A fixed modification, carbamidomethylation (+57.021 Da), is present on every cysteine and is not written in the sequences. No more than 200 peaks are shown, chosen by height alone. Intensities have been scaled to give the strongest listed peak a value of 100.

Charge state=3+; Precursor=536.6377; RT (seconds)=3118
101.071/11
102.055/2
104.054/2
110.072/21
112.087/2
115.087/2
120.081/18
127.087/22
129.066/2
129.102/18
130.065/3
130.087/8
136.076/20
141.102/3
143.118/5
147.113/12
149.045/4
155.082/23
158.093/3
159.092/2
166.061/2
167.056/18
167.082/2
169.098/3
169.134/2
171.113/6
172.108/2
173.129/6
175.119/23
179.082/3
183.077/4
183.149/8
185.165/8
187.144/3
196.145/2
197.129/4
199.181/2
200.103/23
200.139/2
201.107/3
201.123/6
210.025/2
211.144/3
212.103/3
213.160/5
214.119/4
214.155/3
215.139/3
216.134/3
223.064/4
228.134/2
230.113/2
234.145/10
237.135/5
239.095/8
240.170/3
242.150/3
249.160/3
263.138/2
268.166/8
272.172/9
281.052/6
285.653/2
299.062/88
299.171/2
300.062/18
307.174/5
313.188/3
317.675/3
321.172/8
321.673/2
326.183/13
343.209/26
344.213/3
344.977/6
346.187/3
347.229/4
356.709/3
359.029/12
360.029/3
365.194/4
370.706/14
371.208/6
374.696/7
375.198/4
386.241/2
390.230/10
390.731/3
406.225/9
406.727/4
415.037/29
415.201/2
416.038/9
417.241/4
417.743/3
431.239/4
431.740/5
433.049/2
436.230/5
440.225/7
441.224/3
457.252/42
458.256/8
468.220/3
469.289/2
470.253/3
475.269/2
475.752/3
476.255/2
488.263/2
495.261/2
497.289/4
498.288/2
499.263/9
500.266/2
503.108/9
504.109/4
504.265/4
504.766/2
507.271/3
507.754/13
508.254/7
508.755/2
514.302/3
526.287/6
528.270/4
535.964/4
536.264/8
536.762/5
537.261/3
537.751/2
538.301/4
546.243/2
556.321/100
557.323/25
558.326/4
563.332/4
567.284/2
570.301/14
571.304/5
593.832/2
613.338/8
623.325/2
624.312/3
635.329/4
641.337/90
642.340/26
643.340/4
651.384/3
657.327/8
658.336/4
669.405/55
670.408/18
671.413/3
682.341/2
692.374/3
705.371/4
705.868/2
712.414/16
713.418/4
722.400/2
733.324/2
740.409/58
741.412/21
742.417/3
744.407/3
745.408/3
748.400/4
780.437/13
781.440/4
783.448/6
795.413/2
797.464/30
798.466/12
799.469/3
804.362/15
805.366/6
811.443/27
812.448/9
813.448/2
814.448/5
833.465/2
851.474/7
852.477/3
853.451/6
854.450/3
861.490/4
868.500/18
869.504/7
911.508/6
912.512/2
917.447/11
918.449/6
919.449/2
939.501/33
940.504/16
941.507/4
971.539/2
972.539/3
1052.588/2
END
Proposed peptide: QRVDAAVAQIVNPAR, 95%
PTMs: none | Explained intensity: 55% | Cleavages seen: 10 of 14 | Source protein: RUN domain-containing protein 1 (RUNDC1, Q96C34) | Species: Homo sapiens | Measured neutral mass: 1606.891 Da | Residues the ladder does not order: Q1-D4, P13-A14
Assigned peaks: 175.119 [y1] | 343.209 [y3] | 172.108 [y3^2] | 457.252 [y4] | 556.321 [y5] | 669.405 [y6] | 797.464 [y7] | 868.500 [y8] | 499.263 [b4] | 570.301 [b5] | 285.653 [b5^2] | 641.337 [b6] | 321.172 [b6^2] | 740.409 [b7] | 370.706 [b7^2] | 811.443 [b8] | 406.225 [b8^2] | 939.501 [b9] | 470.253 [b9^2] | 1052.588 [b10] | 158.093 [y1-NH3] | 326.183 [y3-NH3] | 440.225 [y4-NH3] | 780.437 [y7-NH3] | 851.474 [y8-NH3] | 623.325 [b6-H2O] | 624.312 [b6-NH3] | 722.400 [b7-H2O] | 101.071 [a1] | 613.338 [a6] | 712.414 [a7] | 783.448 [a8] | 911.508 [a9] | 141.102 [int(PA-CO)] | 143.118 [int(AV-CO)] | 169.098 [int(PA)] | 171.113 [int(AV)] | 185.165 [int(IV-CO)] | 200.103 [int(AQ)] | 212.103 [int(NP)] | 213.160 [int(IV)] | 214.119 [int(VN)] | 214.155 [int(QI-CO)] | 242.150 [int(QI)] | 299.171 [int(VAQ)] | 313.188 [int(AQI)] | 112.087 [imm. R-NH3] | 201.107 [int(AQ) iso1] | 321.673 [b6^2 iso1] | 344.213 [y3 iso1] | 371.208 [b7^2 iso1] | 406.727 [b8^2 iso1] | 458.256 [y4 iso1] | 500.266 [b4 iso1] | 557.323 [y5 iso1] | 558.326 [y5 iso2] | 571.304 [b5 iso1] | 642.340 [b6 iso1] | 643.340 [b6 iso2] | 670.408 [y6 iso1] | 671.413 [y6 iso2] | 713.418 [a7 iso1] | 741.412 [b7 iso1] | 742.417 [b7 iso2] | 781.440 [y7-NH3 iso1] | 798.466 [y7 iso1] | 799.469 [y7 iso2] | 812.448 [b8 iso1] | 813.448 [b8 iso2] | 852.477 [y8-NH3 iso1] | 869.504 [y8 iso1] | 912.512 [a9 iso1] | 940.504 [b9 iso1] | 941.507 [b9 iso2]

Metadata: Organism(s): Homo sapiens. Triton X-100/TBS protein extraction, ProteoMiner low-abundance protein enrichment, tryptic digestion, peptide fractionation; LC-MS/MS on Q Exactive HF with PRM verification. Sample conditions: material: bladder tissue; method: LC-MS/MS, Q Exactive HF. Digestion protease: trypsin. Fragmentation used: HCD.